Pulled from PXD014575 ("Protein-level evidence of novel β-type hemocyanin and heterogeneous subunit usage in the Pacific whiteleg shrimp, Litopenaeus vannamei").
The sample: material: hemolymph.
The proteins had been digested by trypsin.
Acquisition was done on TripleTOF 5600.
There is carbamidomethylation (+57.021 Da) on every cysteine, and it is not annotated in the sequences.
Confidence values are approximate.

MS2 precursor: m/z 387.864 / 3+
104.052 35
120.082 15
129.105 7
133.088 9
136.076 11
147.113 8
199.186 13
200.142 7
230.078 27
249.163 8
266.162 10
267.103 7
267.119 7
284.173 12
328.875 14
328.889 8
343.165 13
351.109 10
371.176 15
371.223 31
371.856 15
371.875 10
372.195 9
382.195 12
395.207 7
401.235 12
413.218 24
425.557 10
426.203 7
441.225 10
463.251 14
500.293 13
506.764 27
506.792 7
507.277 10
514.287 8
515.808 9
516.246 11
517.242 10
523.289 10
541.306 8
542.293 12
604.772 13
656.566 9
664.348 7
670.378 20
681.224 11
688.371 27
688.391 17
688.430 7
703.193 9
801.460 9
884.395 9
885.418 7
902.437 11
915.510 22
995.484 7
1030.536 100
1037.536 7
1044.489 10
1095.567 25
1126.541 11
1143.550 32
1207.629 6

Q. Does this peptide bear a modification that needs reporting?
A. No, there is none to report.

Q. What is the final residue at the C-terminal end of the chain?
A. K, that is, lysine.

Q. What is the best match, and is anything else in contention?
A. MDNIFKEHK (0.99)

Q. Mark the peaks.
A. 1030.536 = y(8) | 104.052 = immonium M | 506.764 = y(8)-H2O²⁺ | 688.371 = y(5) | 413.218 = y(3) | 915.510 = y(7) | 670.378 = y(5)-H2O | 120.082 = immonium F | 343.165 = int DNI | 401.235 = y(6)²⁺ | 284.173 = y(2) | 266.162 = y(2)-H2O | 523.289 = y(4)-H2O | 801.460 = y(6) | 541.306 = y(4) | 147.113 = y(1) | 395.207 = y(3)-H2O

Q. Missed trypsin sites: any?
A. Yes; the enzyme missed 1, after K6.

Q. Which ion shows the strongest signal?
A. The signal at m/z 1030.536 is annotated y(8): the last 8 residues (DNIFKEHK), charge 1+.

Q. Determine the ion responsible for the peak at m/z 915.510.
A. m/z 915.510 is due to y(7), that is, the last 7 residues (NIFKEHK), charge 1+.

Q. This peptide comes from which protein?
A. Hemocyanin subunit L2 (C7M84_018733, A0A423SGU8), residues 51 to 59; number of other genes with the same peptide: 29.